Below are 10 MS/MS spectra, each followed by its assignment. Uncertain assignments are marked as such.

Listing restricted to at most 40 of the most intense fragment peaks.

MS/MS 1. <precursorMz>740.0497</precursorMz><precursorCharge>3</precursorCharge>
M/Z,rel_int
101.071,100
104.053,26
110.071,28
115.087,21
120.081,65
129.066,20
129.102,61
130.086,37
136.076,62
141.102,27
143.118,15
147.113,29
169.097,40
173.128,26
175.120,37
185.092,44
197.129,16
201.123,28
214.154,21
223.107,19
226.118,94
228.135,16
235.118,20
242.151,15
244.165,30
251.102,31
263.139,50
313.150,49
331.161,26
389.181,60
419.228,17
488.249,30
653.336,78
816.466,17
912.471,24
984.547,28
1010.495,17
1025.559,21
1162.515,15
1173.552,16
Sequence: TTQIPQYVLYDELPHTNGK at M+1
Chance of being right: 90%
Protein: RNA helicase (NCU01612, Q1K557)
Precursor neutral mass: 2217.127 Da (M+1 peak)
Stretches of unproven order: T1-Q3, I4-L9, D11-L13, P14-H15, T16-G18
Annotation: immonium Q (101.071), immonium H (110.071), y1-H2O (129.102), y1-NH3 (130.086), immonium Y (136.076), y1 (147.113), b2-H2O (185.092), b3-H2O (313.150), b3 (331.161), int PQY (389.181), y4 (419.228), int PQYV (488.249), y6 (653.336), y9 (1010.495), y10 (1173.552)

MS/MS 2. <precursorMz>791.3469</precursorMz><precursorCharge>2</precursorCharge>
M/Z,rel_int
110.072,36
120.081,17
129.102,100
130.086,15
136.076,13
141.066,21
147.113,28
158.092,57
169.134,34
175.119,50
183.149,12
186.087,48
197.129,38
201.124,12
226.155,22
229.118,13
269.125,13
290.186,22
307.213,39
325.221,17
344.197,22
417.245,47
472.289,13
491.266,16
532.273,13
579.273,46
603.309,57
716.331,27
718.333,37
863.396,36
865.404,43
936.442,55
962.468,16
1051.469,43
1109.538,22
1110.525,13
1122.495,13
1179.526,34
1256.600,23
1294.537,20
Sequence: NATDGADAFDADLER at M+1
Chance of being right: 99%
Protein: Coatomer subunit beta (NCU04404, Q7RZ70)
Precursor neutral mass: 1580.679 Da (M+1 peak)
Stretches of unproven order: N1-A2, T3-D4, L13-E14
Annotation: immonium F (120.081), a2 (158.092), y1 (175.119), b2 (186.087), int DL-CO (201.124), int DL (229.118), b3-H2O (269.125), y3 (417.245), y4 (532.273), y5 (603.309), y6 (718.333), y7 (865.404), y8 (936.442), y9 (1051.469), y10 (1122.495), y11 (1179.526)

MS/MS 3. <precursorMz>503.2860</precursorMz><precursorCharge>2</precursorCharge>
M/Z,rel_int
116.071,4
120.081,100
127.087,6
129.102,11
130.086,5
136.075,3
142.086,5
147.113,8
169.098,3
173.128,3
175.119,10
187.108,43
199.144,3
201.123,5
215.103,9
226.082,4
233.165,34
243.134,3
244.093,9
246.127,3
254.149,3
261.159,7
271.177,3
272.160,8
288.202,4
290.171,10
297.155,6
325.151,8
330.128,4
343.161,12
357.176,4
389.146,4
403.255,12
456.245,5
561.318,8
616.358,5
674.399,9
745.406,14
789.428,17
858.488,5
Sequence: FLENVLE[+14.0157]K
Chance of being right: 90%
Precursor mass error: +3.2 ppm
Protein: Large ribosomal subunit protein uL22 (rpl-17, Q9HE25)
Precursor neutral mass: 1004.557 Da
Stretches of unproven order: N4-V5
Annotation: immonium F (120.081), y1-H2O (129.102), y1-NH3 (130.086), y1 (147.113), int EN-H2O (226.082), a2 (233.165), int LE (243.134), int EN (244.093), b2 (261.159), y2-H2O (272.160), y2 (290.171), int ENV-H2O (325.151), int ENV (343.161), int LEN (357.176), y3 (403.255), int LENV (456.245), y5 (616.358), y6 (745.406), y7 (858.488)

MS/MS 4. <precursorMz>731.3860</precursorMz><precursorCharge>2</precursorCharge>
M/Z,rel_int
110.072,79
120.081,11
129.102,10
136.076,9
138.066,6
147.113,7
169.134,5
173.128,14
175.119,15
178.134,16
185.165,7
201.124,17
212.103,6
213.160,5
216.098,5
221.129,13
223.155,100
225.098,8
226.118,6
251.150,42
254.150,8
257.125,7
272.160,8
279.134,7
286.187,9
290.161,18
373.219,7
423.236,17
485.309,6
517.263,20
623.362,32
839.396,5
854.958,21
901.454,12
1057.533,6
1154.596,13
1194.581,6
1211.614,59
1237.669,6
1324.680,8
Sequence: HIGPGVYDIHSPR[+14.0157]
Chance of being right: 60%
Next best: something unlisted (40%)
Precursor neutral mass: 1460.757 Da
Annotation: immonium H (110.072), immonium Y (136.076), int GPG (212.103), a2 (223.155), int HS (225.098), b2 (251.150), int PGV (254.150), y2 (286.187), b3-H2O (290.161), y3 (373.219), y5 (623.362), b8 (839.396), y7 (901.454), y9 (1057.533), y10 (1154.596), y11-NH3 (1194.581), y11 (1211.614)

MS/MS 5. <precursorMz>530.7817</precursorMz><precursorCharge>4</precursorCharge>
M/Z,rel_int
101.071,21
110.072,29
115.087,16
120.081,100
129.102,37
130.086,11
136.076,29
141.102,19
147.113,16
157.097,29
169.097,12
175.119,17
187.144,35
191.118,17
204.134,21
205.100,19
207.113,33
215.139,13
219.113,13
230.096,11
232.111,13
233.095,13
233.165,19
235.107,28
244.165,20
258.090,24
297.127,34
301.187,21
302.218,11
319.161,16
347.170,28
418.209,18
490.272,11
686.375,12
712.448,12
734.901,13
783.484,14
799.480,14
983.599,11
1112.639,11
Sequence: TMAFSLPC[+57.0215]VESLASRPKPK at M+1
Chance of being right: 99%
Protein: ATP-dependent RNA helicase dbp-3 (dbp-3, Q7S5R1)
Precursor neutral mass: 2119.098 Da (M+1 peak)
Stretches of unproven order: T1-M2, A3-L6, C8-V9, S11-L12, S14-K17
Annotation: immonium F (120.081), y1-H2O (129.102), y1-NH3 (130.086), y1 (147.113), a2 (205.100), b2 (233.095), y2 (244.165), y13³⁺ (490.272), y12²⁺ (686.375), y6 (712.448), y13²⁺ (734.901), y7 (783.484), y9 (983.599), y10 (1112.639)

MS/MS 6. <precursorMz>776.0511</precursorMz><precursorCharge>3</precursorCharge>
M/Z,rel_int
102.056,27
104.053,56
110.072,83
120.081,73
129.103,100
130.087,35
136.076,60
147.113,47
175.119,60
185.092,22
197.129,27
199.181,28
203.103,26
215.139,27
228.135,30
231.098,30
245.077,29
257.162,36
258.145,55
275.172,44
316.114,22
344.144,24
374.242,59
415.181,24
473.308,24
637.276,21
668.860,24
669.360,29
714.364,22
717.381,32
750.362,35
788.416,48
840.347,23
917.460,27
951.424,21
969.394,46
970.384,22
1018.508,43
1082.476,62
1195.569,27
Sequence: MSNPC[+57.0215]HIELILTEADEVVQK
Chance of being right: 99%
Precursor mass error: -1.3 ppm
Protein: Large ribosomal subunit protein uL22 (rpl-17, Q9HE25)
Precursor neutral mass: 2325.131 Da
Stretches of unproven order: M1-I7, D15-E16
Annotation: immonium E (102.056), immonium M (104.053), immonium H (110.072), y1-H2O (129.103), y1-NH3 (130.087), y1 (147.113), int LT-H2O (197.129), int TE-CO (203.103), int LT (215.139), int VQ (228.135), int TE (231.098), int DE (245.077), y2-H2O (257.162), y2-NH3 (258.145), y2 (275.172), int EAD (316.114), int DEV (344.144), y3 (374.242), int ADEV (415.181), y4 (473.308), int PC[+57.0215]HIE (637.276), y6 (717.381), int PC[+57.0215]HIEL (750.362), y7 (788.416), b7 (840.347), y8 (917.460), b8 (969.394), y9 (1018.508), b9 (1082.476), b10 (1195.569)

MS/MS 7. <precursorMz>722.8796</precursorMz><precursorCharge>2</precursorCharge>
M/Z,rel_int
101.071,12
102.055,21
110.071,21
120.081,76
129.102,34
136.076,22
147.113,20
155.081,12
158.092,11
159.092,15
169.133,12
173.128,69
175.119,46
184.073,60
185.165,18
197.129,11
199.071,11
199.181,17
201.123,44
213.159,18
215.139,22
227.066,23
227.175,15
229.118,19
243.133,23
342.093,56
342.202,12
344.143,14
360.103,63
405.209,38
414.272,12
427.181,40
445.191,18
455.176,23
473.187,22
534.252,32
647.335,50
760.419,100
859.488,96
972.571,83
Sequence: EDDILVLLESE[+14.0157]R
Chance of being right: 85%
Next best: something unlisted (15%)
Precursor mass error: -0.7 ppm
Protein: Small ribosomal subunit protein eS28 (rps-28, Q7S6W5)
Precursor neutral mass: 1443.745 Da
Stretches of unproven order: E1-D3, S10-E11
Annotation: a1 (102.055), y1-NH3 (158.092), y1 (175.119), int LV-CO (185.165), int IL-CO (199.181), int DI-CO (201.123), int LV (213.159), int LE-CO (215.139), b2-H2O (227.066), int IL (227.175), int DI (229.118), int LE (243.133), b3-H2O (342.093), int DIL (342.202), int DDI (344.143), b3 (360.103), y3 (405.209), a4 (445.191), b4-H2O (455.176), b4 (473.187), y4 (534.252), y5 (647.335), y6 (760.419), y7 (859.488), y8 (972.571)

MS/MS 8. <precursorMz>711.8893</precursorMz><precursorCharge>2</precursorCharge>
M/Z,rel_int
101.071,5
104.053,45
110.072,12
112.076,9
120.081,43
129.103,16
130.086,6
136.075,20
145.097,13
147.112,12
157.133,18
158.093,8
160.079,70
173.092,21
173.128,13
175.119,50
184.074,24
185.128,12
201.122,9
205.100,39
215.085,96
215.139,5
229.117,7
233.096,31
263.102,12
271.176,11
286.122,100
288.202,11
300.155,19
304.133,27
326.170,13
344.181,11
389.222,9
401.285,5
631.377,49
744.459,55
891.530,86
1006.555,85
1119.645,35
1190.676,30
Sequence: unidentified
Precursor neutral mass: 1421.764 Da

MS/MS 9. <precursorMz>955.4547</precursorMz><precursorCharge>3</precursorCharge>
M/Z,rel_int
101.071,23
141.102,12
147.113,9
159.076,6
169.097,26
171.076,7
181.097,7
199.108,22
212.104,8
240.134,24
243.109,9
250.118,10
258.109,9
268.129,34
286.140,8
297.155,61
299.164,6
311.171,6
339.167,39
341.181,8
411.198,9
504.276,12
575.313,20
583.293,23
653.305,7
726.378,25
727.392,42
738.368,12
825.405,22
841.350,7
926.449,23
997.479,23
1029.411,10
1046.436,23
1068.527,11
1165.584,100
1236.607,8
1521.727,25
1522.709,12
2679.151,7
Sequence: TSSASQQNQNPAQPTSAPAATSYASAAGAK at M+1
Chance of being right: 85%
Next best: something unlisted (15%)
Protein: MIF4G domain-containing protein (NCU07868, U9WGE0)
Precursor neutral mass: 2863.342 Da (M+1 peak)
Stretches of unproven order: T1-N10, P11-Q13, P14-S16, S25-A29
Annotation: immonium Q (101.071), int PA-CO (141.102), y1 (147.113), int SA (159.076), int PA (169.097), b2-H2O (171.076), int PT-H2O (181.097), int PT (199.108), int APA (240.134), int QN (243.109), b3-H2O (258.109), int PTS-H2O (268.129), int PTS (286.140), int PAQ (297.155), int APAA (311.171), int PAAT (341.181), int QNPA (411.198), y6 (504.276), y7 (575.313), y13²⁺ (583.293), y8 (738.368), y9 (825.405), y10 (926.449), y11 (997.479), b10-NH3 (1029.411), b10 (1046.436), y12 (1068.527), y13 (1165.584), y14 (1236.607), y17 (1521.727), b15-H2O (1522.709)

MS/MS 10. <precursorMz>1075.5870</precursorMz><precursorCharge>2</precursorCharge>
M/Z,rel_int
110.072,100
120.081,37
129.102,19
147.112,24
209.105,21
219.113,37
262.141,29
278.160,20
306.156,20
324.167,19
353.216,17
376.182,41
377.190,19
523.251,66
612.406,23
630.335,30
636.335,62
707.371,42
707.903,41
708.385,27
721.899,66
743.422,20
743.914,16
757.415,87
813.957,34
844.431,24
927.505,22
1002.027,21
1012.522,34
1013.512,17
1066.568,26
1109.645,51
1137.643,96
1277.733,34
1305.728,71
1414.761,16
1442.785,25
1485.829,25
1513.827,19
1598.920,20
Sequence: FAAPSRPLSPLPAHALFNDK at M+1
Chance of being right: 98%
Protein: Probable ATP-citrate synthase subunit 1 (B14D6.310, Q8X097)
Precursor neutral mass: 2149.159 Da (M+1 peak)
Stretches of unproven order: F1-A2, A3-R6, P7-S9, P10-L11, P12-A13
Annotation: immonium H (110.072), immonium F (120.081), y1-H2O (129.102), y1 (147.112), int AH (209.105), b2 (219.113), y2 (262.141), int PAH (306.156), y3 (376.182), int PAHA (377.190), y4 (523.251), b6 (630.335), y5 (636.335), y6 (707.371), b14²⁺ (721.899), b15²⁺ (757.415), b16²⁺ (813.957), y7 (844.431), b9 (927.505), b19²⁺ (1002.027), y9 (1012.522), p-NH3²⁺ (1066.568), a11 (1109.645), b11 (1137.643), a13 (1277.733), b13 (1305.728), b14 (1442.785), a15 (1485.829), b15 (1513.827)

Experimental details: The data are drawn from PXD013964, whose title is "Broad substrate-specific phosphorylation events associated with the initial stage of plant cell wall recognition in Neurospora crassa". Source species: Neurospora crassa. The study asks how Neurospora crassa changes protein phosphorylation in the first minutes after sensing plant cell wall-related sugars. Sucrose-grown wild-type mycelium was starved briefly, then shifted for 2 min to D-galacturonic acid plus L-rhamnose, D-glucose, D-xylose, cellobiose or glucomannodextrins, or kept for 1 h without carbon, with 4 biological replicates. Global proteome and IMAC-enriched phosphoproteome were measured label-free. The sample was digested using trypsin. Tandem mass spectra were obtained on Q Exactive.